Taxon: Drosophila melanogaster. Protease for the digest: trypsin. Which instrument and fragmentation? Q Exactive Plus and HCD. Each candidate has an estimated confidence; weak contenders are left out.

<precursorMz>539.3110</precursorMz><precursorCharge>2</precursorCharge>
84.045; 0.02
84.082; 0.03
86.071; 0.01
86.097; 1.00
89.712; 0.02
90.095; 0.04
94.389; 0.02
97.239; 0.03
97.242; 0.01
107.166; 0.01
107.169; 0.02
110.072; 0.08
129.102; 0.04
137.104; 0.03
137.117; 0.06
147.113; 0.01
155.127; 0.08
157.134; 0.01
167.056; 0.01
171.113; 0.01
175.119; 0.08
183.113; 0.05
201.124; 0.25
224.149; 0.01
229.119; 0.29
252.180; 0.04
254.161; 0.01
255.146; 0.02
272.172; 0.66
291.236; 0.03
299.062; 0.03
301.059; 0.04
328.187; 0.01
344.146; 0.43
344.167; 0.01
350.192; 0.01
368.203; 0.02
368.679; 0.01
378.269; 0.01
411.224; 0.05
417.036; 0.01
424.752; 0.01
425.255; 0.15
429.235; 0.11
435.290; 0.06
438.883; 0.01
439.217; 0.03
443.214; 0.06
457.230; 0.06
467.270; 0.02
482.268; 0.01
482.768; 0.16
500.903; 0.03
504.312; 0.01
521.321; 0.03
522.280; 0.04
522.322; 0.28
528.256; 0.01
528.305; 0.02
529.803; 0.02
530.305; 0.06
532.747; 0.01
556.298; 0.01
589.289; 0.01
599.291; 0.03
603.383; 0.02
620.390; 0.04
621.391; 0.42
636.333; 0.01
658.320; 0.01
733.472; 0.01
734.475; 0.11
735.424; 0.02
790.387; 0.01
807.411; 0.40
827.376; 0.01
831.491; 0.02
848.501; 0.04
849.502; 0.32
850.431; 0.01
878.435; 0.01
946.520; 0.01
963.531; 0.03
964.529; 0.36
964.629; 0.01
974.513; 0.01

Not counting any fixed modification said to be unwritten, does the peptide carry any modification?
Yes, this peptide carries a heavy SILAC label on K9 and a heavy SILAC label on K10.

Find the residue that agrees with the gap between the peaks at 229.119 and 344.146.
The difference is 115.027, which corresponds to aspartate (D), residue mass 115.027.

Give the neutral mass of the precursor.
Neutral mass = 2 × (m/z − 1.00728) = 1076.607 Da.

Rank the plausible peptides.
* IDDIVSGSK(+8)K(+8) (almost certain)

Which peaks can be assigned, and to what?
86.097 is imm. L/I | 137.117 is y1-H2O | 155.127 is y1 | 201.124 is a2 | 224.149 is int(SK(+8)) | 229.119 is b2 | 291.236 is y2 | 328.187 is int(DIV) | 344.146 is b3 | 368.203 is int(SGSK(+8)) | 378.269 is y3 | 425.255 is y8^2 | 429.235 is a4 | 435.290 is y4 | 439.217 is b4-H2O | 443.214 is int(DDIV) | 457.230 is b4 | 482.768 is y9^2 | 504.312 is y5-H2O | 522.322 is y5 | 528.305 is a5 | 530.305 is p-H2O^2 | 556.298 is b5 | 603.383 is y6-H2O | 621.391 is y6 | 734.475 is y7 | 831.491 is y8-H2O | 849.502 is y8 | 946.520 is y9-H2O | 964.529 is y9

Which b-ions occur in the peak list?
b2, b3, b4 and b5.

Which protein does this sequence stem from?
T-complex protein 1 subunit gamma (CCT3, P48605), residues 518 to 527.

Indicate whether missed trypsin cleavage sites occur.
It has none.